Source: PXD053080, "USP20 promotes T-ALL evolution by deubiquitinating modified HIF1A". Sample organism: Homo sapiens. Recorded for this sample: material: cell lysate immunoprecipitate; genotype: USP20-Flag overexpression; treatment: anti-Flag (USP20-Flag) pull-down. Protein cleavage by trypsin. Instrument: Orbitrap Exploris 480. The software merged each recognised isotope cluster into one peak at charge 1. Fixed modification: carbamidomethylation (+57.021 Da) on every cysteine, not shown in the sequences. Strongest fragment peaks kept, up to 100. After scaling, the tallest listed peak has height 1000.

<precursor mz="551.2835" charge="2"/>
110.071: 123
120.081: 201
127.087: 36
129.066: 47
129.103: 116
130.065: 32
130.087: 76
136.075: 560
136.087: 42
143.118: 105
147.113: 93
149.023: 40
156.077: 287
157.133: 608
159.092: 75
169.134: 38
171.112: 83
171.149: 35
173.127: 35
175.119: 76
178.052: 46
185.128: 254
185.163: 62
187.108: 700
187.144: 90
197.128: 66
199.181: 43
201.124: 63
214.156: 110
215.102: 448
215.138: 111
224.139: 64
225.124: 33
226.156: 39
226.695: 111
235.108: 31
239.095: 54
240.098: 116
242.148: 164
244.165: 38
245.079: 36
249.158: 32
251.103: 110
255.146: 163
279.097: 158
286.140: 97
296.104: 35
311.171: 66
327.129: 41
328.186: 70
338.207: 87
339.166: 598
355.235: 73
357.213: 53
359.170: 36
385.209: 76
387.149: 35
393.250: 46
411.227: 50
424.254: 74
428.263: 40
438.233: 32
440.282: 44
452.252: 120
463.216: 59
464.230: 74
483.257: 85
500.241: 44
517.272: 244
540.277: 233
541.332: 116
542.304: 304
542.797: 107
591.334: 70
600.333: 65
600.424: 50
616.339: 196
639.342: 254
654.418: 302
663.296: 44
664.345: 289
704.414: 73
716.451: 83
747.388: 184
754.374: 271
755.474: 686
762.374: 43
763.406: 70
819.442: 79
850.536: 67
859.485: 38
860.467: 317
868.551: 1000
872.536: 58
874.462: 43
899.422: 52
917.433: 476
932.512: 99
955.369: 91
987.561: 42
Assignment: ALYDVGDIVH 99%
Intensity explained: 27% | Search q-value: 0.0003 | Source protein: Lysine-specific demethylase 3A (KDM3A, Q9Y4C1) | Residues: 730-739 | Taxon: Homo sapiens | Measured neutral mass: 1100.552 Da | Termini: one end was not made by the enzyme | Order taken from the database: A1-L2, D7-I8
Fragment assignments: {"157.133": "a2", "136.075": "Y immonium", "917.433": "y8", "156.077": "y1", "754.374": "y7", "185.128": "b2", "639.342": "y6", "540.277": "y5", "255.146": "y2", "110.071": "H immonium", "286.140": "int(GDI)", "483.257": "y4", "385.209": "int(VGDI)", "328.186": "int(DIV)", "311.171": "y6-H2O++", "463.216": "b4", "899.422": "y8-H2O", "387.149": "int(DVGD)"}